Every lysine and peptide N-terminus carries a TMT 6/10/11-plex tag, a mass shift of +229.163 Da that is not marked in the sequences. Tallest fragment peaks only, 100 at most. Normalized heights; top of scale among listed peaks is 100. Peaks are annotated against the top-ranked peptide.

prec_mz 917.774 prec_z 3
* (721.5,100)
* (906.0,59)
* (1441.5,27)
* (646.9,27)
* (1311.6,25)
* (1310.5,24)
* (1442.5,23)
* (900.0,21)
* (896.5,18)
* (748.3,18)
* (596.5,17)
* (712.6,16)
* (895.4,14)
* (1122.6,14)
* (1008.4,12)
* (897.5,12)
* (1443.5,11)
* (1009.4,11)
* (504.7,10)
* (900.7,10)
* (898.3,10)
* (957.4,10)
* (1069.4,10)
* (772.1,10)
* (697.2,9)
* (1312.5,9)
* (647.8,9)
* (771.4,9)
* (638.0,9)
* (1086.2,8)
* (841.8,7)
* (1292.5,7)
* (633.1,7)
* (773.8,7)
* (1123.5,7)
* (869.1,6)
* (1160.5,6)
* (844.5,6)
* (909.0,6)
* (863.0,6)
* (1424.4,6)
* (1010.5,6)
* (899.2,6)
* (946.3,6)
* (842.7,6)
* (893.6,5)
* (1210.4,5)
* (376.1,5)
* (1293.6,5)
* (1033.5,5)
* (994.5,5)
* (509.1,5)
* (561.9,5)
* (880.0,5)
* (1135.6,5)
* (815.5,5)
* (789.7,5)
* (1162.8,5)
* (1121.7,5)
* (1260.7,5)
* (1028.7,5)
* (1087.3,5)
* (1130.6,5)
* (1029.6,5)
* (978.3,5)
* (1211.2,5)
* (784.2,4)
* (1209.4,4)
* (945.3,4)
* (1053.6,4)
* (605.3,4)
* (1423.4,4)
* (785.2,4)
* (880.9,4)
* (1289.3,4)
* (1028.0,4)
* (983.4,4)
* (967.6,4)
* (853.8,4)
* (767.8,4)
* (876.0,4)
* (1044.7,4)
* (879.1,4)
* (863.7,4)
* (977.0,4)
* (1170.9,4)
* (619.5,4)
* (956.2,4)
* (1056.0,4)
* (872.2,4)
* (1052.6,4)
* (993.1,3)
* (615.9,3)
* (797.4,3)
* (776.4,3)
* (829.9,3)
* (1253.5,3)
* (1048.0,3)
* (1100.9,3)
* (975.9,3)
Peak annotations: y5 = 509.1, y7 +GM = 697.2, y8 +S = 784.2, y10 +GG = 898.3, y17 = 1441.5, y17^2 = 721.5, y18^2 +T = 772.1, b4 = 748.3, b5 +F = 895.4, b6 +L = 1008.4, b6^2 = 504.7, b7 +N = 1122.6, b9 +ST = 1310.5, y12-17 = 1069.4, y10 iso1 = 899.2, y17 iso1 = 1442.5
Possible sequences:
  YIELFLNSTPGGGSGMGGSGMGGYGR (99%)
Chemical formula: C116[13C]4H184N31[15N]O38S2; Explained intensity: 33%; Backbone bonds with an ion: 10 of 25; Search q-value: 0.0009; Taxon: Homo sapiens; Measured neutral mass: 2750.300 Da; Stretches of unproven order: Y1-L4, P10-M16, G20-M21, G22-R26

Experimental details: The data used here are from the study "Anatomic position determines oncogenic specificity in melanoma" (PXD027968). The sample material stems from Homo sapiens. The digesting enzyme was trypsin. Recorded with CID fragmentation (instrument: Orbitrap Fusion Lumos). Fragment m/z values are accurate only to about 0.5.